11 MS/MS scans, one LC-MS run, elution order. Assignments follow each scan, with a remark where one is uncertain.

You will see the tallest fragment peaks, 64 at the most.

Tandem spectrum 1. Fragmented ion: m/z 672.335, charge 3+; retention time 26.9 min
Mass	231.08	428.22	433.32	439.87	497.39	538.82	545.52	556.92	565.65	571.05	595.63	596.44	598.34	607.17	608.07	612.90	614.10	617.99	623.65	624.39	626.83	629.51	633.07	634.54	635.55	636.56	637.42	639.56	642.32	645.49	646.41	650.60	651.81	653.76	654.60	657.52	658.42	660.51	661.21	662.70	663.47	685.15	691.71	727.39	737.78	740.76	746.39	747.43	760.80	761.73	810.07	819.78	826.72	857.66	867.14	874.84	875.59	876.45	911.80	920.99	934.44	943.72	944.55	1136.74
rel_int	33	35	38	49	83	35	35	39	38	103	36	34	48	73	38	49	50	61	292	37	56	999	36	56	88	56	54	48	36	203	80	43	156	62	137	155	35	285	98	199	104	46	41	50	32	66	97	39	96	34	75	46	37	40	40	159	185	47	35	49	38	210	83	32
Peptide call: KHFQSLHDFQTPEMLR isolated at M+1 [moderate, 70%] or KHFQ(+0.98)SLHDFQTPEMLR [very weak, 15%] or none of these [very weak, 15%]
The extra dalton could be deamidation or an isotope peak.
Assigned peaks (first sequence): 497.39 b8^2+; 571.05 b9^2+; 629.51 y15^3+; 645.49 y5; 646.41 y5 isotope; 746.39 y6; 747.43 y6 isotope; 874.84 y14^2+ or y7; 943.72 y15^2+; 1136.74 y9

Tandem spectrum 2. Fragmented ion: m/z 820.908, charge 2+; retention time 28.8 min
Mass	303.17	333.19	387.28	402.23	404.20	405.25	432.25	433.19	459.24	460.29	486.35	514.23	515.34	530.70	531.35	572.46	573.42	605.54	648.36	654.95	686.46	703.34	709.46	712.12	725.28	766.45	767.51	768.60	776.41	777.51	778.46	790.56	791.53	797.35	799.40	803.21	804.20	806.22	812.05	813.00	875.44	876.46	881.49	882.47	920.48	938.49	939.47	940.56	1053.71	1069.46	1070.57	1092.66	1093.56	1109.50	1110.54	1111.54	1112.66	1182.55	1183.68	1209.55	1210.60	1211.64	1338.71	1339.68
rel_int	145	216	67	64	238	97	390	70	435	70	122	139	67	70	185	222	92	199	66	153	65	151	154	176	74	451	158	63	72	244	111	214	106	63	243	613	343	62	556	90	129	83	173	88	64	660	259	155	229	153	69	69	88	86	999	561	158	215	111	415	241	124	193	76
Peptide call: AFNVVGDGN(+0.98)GHIGVGAR [very strong, 99%]
PTMs: deamidation on N9; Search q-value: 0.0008
Assigned peaks: 303.17 y3; 333.19 b3; 402.23 y4; 404.20 a4; 432.25 b4; 433.19 b4 isotope; 459.24 y5; 460.29 y5 isotope; 514.23 b5-17; 531.35 b5; 572.46 y6; 573.42 y6 isotope; 605.54 y13^2+; 654.95 y14^2+; 686.46 b7-17; 703.34 b7; 709.46 y7; 712.12 y15^2+; 766.45 y8; 767.51 y8 isotope; 776.41 y16-18^2+; 812.05 p-18^2+; 875.44 b9; 876.46 b9 isotope; 881.49 y9; 882.47 y9 isotope; 920.48 y10-18; 938.49 y10; 939.47 y10 isotope; 1069.46 b11; 1070.57 b11 isotope; 1092.66 y12-18; 1093.56 y12-17; 1110.54 y12; 1111.54 y12 isotope; 1182.55 b12; 1183.68 b12 isotope; 1209.55 y13; 1210.60 y13 isotope; 1338.71 b14; 1339.68 b14 isotope

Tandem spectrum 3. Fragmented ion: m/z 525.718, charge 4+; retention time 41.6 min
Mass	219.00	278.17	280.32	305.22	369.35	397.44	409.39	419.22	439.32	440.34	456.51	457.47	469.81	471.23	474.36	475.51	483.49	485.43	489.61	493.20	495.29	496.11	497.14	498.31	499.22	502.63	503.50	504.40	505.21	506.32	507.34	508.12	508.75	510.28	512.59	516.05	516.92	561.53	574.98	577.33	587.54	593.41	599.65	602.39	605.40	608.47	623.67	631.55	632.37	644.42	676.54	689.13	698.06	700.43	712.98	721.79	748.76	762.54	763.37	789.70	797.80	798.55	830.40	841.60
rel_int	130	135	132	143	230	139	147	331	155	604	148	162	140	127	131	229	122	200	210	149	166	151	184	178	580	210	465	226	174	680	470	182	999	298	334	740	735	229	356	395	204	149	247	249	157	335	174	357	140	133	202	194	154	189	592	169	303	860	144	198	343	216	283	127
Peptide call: YNVPMAYIDDSSEASNASK and a calcium ion in place of two protons (+37.947 Da), position not fixed by the fragments [strong, 90%]
Assigned peaks: 278.17 b2; 305.22 y3; 419.22 y4; 474.36 b4; 506.32 y5; 574.98 y11^2+; 577.33 y6; 605.40 b5; 631.55 y12^2+; 698.06 b12^2+; 712.98 y13^2+; 748.76 y14^2+; 762.54 b13^2+; 797.80 b14^2+; 841.60 b15^2+

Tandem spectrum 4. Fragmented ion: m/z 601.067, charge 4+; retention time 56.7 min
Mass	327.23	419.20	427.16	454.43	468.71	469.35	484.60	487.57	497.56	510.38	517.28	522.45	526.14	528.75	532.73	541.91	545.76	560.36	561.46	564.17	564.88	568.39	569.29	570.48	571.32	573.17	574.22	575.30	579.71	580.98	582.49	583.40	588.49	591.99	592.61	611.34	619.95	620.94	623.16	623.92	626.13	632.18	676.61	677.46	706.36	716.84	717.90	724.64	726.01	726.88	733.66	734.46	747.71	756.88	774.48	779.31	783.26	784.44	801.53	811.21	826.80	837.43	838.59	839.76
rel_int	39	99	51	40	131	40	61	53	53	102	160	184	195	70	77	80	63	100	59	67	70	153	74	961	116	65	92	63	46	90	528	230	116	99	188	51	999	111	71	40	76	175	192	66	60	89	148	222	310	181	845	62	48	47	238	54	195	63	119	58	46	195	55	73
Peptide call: IHSN(+0.98)GTLLVNLVGDGINHEELR [moderate, 80%] or none of these [very weak, 20%]
Assigned peaks: 510.38 b5; 526.14 b10^2+; 560.36 y15^3+; 570.48 y10^2+; 582.49 b11^2+; 619.95 y11^2+; 632.18 b12^2+; 676.61 y12^2+; 717.90 b14^2+ or y20^3+; 724.64 b7 or y13-18^2+; 733.66 y13^2+; 783.26 y14^2+; 837.43 b8; 838.59 b8 isotope

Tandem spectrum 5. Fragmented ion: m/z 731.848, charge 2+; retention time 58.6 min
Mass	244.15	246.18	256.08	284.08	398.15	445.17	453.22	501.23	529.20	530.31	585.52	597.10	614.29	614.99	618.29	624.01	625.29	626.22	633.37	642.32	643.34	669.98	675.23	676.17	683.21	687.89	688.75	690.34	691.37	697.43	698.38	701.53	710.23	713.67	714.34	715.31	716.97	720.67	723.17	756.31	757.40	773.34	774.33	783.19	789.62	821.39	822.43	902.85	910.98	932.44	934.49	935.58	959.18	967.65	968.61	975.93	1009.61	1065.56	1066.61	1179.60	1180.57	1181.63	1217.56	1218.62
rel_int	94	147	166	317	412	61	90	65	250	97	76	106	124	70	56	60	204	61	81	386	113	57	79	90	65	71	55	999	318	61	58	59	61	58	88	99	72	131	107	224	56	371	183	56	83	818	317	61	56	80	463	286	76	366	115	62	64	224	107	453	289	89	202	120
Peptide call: PWNMLMPTMDVK [very strong, 99%]
PTMs: none; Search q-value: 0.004
Assigned peaks: 246.18 y2; 256.08 a2; 284.08 b2; 398.15 b3; 501.23 a4; 529.20 b4; 530.31 b4 isotope; 614.29 a5; 625.29 b5-17; 626.22 b5-17 isotope; 642.32 b5; 643.34 b5 isotope; 690.34 y6; 691.37 y6 isotope; 723.17 p-18^2+; 756.31 b6-17; 757.40 b6-17 isotope; 773.34 b6; 774.33 b6 isotope; 821.39 y7; 822.43 y7 isotope; 934.49 y8; 935.58 y8 isotope; 1065.56 y9; 1066.61 y9 isotope; 1179.60 y10; 1180.57 y10 isotope; 1217.56 b10; 1218.62 b10 isotope

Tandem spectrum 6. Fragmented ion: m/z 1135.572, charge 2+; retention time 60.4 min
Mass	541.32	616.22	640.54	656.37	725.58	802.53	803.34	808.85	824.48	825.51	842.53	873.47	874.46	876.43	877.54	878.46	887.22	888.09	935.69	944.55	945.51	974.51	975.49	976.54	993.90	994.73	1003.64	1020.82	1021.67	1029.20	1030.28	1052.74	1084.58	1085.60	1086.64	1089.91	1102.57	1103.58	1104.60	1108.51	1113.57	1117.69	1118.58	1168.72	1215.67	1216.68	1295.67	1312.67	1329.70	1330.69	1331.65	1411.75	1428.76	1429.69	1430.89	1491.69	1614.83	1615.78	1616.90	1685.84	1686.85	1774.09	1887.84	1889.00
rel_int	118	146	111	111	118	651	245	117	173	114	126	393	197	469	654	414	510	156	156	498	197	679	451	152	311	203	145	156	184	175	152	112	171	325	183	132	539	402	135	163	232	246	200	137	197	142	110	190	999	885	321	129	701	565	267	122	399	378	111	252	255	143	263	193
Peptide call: VLAVN(+0.98)SAWVNLQTAWC(+57.02)THAK [moderate, 80%] or none of these [very weak, 20%]
Assigned peaks: 616.22 y5; 656.37 b7; 802.53 y6; 803.34 y6 isotope; 824.48 b8-18; 842.53 b8; 873.47 y7; 874.46 y7 isotope; 887.22 y15^2+; 935.69 y16-18^2+; 944.55 y16^2+; 974.51 y8; 975.49 y8 isotope; 993.90 y17^2+; 1084.58 y9-18; 1102.57 y9; 1103.58 y9 isotope; 1168.72 b11; 1215.67 y10; 1216.68 y10 isotope; 1312.67 y11-17; 1329.70 y11; 1330.69 y11 isotope; 1411.75 y12-17; 1428.76 y12; 1429.69 y12 isotope; 1614.83 y13; 1615.78 y13 isotope; 1685.84 y14; 1686.85 y14 isotope; 1887.84 y16; 1889.00 y16 isotope

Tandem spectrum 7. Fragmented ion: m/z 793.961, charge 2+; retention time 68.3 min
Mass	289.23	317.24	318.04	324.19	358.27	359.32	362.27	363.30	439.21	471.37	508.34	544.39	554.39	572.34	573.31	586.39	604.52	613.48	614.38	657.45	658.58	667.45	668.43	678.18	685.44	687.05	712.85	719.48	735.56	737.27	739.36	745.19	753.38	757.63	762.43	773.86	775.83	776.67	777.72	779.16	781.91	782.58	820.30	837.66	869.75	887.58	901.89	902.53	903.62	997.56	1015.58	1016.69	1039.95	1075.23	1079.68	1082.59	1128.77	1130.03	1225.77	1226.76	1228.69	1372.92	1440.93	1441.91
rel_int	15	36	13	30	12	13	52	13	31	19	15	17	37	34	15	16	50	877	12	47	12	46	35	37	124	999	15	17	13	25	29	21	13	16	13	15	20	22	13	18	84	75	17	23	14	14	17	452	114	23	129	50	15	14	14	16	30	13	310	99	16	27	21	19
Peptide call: TIFPLIN(+0.98)SNNLLVK [moderate, 70%] or TIFPLINSN(+0.98)NLLVK [very weak, 20%]
Positional isomers that this scan does not fully resolve.
Assigned peaks (first sequence): 359.32 y3; 362.27 b3; 363.30 b3 isotope; 554.39 b5-18; 572.34 b5; 573.31 b5 isotope; 586.39 y5; 604.52 y11-18^2+; 613.48 y11^2+; 657.45 a6; 667.45 b6-18; 685.44 b6; 687.05 y12^2+; 782.58 b7-18; 902.53 y8; 903.62 y8 isotope; 997.56 y9-18; 1015.58 y9; 1016.69 y9 isotope; 1128.77 y10; 1225.77 y11; 1226.76 y11 isotope; 1228.69 b11; 1372.92 y12; 1440.93 b13; 1441.91 b13 isotope

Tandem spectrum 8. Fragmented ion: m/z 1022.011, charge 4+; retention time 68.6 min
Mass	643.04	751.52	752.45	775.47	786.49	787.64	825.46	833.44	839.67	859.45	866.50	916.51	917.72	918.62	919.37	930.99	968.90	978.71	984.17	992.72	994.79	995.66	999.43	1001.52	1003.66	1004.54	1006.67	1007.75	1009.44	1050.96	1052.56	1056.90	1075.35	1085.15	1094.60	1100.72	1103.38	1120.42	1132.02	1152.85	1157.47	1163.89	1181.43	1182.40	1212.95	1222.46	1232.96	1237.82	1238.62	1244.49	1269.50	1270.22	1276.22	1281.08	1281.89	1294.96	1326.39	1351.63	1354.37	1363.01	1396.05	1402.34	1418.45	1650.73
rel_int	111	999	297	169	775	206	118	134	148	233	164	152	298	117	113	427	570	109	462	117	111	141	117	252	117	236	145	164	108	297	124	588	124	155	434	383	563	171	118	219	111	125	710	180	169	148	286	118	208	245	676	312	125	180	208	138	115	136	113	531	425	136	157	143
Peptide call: AEDEGVAC(+57.02)AEILAGRPGHVNYDVIPGVIYTMPEVASVGK isolated at M+1 [very weak, 35%] or AEDEGVAC(+57.02)AEILAGRPGHVN(+0.98)YDVIPGVIYTMPEVASVGK [very weak, 15%] or none of these [weak, 50%]
The extra dalton could be deamidation or an isotope peak.
Assigned peaks (first sequence): 786.49 y8; 787.64 y8 isotope; 917.72 b18^2+ or y9; 919.37 y26^3+; 930.99 b27^3+; 968.90 b28^3+; 1001.52 y10-17; 1056.90 b30^3+; 1085.15 y31^3+; 1181.43 y11; 1182.40 y11 isotope; 1212.95 b23^2+; 1269.50 b24^2+; 1396.05 b27^2+

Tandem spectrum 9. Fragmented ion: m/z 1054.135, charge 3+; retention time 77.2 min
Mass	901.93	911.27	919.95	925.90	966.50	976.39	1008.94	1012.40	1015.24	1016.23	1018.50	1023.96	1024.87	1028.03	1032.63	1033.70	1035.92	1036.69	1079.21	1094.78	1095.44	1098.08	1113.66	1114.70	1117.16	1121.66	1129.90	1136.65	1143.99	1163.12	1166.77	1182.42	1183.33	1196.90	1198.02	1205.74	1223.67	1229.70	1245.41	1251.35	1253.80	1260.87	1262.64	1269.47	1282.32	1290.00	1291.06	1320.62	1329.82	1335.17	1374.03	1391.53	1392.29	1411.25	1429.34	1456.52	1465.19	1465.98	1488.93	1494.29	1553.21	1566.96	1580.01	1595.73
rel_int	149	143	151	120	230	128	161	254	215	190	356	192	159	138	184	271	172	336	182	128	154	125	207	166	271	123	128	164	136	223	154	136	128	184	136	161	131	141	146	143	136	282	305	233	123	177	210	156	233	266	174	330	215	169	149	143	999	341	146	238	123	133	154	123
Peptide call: TLLC(+57.02)MAAYHC(+57.02)TLDADYFTTC(+57.02)QMLFGR isolated at M+1 [weak, 55%] or none of these [weak, 45%]
Assigned peaks: 1012.40 y8; 1023.96 b17^2+; 1113.66 y9; 1114.70 y9 isotope; 1269.47 b21^2+; 1391.53 b23^2+

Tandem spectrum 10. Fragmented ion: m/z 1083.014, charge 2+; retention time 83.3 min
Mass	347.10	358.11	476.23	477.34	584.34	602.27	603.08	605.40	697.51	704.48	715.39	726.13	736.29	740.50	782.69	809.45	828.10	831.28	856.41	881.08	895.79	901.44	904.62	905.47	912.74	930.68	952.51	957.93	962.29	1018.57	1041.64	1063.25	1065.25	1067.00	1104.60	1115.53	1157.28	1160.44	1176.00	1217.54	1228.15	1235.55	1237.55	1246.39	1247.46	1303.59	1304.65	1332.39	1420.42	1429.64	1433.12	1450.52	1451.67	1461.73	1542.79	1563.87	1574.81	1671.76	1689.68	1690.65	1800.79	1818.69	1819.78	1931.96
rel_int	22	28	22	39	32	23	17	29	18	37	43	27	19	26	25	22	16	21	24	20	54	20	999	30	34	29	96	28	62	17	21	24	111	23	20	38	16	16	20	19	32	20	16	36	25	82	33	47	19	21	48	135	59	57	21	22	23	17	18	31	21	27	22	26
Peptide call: no peptide assigned

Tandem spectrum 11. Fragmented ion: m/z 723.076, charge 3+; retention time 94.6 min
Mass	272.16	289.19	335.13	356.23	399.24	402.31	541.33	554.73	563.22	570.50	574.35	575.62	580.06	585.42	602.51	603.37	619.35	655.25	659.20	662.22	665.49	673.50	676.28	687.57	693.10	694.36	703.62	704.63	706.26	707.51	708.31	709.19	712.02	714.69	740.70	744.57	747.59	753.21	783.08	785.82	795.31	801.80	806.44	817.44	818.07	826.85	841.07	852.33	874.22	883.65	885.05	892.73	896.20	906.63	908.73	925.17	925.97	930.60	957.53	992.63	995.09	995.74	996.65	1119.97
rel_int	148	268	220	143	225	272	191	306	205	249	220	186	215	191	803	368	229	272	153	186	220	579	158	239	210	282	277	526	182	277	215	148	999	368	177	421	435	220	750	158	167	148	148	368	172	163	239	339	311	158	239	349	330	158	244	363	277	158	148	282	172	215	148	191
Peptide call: SPLTPSSLVILENAAASLLNR isolated at M+1 [moderate, 70%] or SPLTPSSLVILEN(+0.98)AAASLLNR [very weak, 20%]
The extra dalton could be deamidation or an isotope peak.
Assigned peaks (first sequence): 272.16 y2-17; 289.19 y2; 399.24 b4; 402.31 y3; 554.73 b11^2+; 585.42 y5-17; 602.51 y5; 603.37 y5 isotope; 619.35 b12^2+; 673.50 y6; 712.02 b14^2+; 744.57 y7; 747.59 b15^2+; 783.08 b16^2+; 817.44 b17-18^2+; 874.22 b18-18^2+; 995.74 b10

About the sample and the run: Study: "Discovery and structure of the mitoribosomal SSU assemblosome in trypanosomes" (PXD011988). This one is from Trypanosoma brucei brucei TREU927. Conditions of this sample: strain: TREU927; material: affinity-purified mitoribosomal small subunit assembly intermediate. Peptides were produced with trypsin as the protease. Data were collected on LTQ Orbitrap Elite. MS2 resolution: low (0.5 m/z tolerance).